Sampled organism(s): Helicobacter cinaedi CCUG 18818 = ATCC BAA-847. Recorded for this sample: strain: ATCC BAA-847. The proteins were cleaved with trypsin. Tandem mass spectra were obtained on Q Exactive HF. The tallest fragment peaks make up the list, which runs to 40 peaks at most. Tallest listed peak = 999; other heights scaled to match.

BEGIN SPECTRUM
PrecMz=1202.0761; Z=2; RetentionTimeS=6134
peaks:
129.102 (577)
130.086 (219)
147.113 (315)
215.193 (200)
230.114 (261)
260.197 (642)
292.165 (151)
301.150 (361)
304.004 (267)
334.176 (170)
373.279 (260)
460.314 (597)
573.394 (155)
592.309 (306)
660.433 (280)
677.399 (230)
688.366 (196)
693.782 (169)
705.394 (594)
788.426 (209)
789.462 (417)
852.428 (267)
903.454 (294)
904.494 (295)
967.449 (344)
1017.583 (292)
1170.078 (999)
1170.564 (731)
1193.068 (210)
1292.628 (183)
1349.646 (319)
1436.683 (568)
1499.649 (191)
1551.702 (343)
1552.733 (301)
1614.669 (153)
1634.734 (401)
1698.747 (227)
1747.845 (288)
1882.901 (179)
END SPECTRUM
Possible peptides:
1. KYTQALM(ox)DSGC(cam)DLDESLSILK (almost certain)
Mods: oxidation on M7 and carbamidomethylation on C11 | Formula: C101H167N25O38S2 | Share of listed intensity explained: 77% | Bond coverage: 17 of 20 | Source protein: ATP synthase subunit delta (atpH, A0AAI8MMW3) | Protein positions: 8-28 | Taxon: Helicobacter cinaedi | Stretches of unproven order: K1-Y2, T3-Q4, C11-D12
Marked peaks:
- 260.197: y2+
- 460.314: y4+
- 705.394: b6+
- 129.102: y1-H2O+
- 1436.683: y13+
- 789.462: y7+
- 301.150: internal TQA
- 967.449: b8+
- 1551.702: y14+
- 1349.646: y12+
- 147.113: y1+
- 592.309: b5+
- 904.494: y8+
- 903.454: b8-CH4SO+
- 1017.583: y9+
- 1747.845: y16-CH4SO+
- 660.433: y6+
- 852.428: b7+
- 230.114: internal TQ
- 373.279: y3+
- 677.399: a6+
- 1698.747: y15+
- 130.086: y1-NH3+
- 1193.068: prec-H2O++
- 788.426: b7-CH4SO+
- 688.366: b6-NH3+
- 1499.649: b13+
- 1292.628: y11+
- 1882.901: y17+
- 693.782: b12++
- 573.394: y5+
- 1614.669: b14+
- 292.165: b2+